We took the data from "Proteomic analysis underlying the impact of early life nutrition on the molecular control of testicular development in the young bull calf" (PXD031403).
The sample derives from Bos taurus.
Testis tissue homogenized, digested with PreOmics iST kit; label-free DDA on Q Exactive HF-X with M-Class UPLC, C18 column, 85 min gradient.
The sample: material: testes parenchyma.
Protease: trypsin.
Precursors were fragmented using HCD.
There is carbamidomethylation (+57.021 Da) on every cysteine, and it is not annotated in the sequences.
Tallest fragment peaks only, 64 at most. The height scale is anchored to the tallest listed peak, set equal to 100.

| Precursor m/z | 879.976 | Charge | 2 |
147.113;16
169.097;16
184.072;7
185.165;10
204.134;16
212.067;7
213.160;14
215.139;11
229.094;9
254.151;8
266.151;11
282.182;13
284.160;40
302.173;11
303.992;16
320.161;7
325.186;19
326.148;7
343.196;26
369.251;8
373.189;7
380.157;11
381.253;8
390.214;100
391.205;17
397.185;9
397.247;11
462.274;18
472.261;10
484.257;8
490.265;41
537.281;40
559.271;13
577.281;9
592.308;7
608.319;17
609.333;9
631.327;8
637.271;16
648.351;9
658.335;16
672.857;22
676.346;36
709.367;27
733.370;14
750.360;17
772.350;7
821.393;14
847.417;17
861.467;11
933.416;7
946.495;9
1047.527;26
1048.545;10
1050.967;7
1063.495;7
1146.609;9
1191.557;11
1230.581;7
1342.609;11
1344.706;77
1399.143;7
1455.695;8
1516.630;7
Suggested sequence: ITSLPTVTVTQEQVDK (prob. 99%)
PTMs: none
Elemental formula: C76H131N19O28
Calculated mass: 1757.9411 Da
Matched intensity: 27%
Bonds covered: 8 of 15
Species: Bos taurus
Order taken from the database: I1-T2, P5-T6, T10-D15
Assignments: y12 = 1344.706, b3-18 = 284.160, y9 = 1047.527, y3-18 = 343.196, y12^2+ = 672.857, y7 = 847.417, y1 = 147.113, b3 = 302.173, b4-18 = 397.247, b2 = 215.139, y10 = 1146.609, y8 = 946.495
Further peaks fit a co-eluting peptide: NNPAIVIIGNNGQIHYDHQNDGANQALSSCQR, charge 4, m/z 880.42; its peaks: b2 = 229.094, b3 = 326.148, b4 = 397.185, b6 = 609.333, y5 = 637.271, y6 = 750.360, y7 = 821.393, y9 = 1063.495, y11 = 1191.557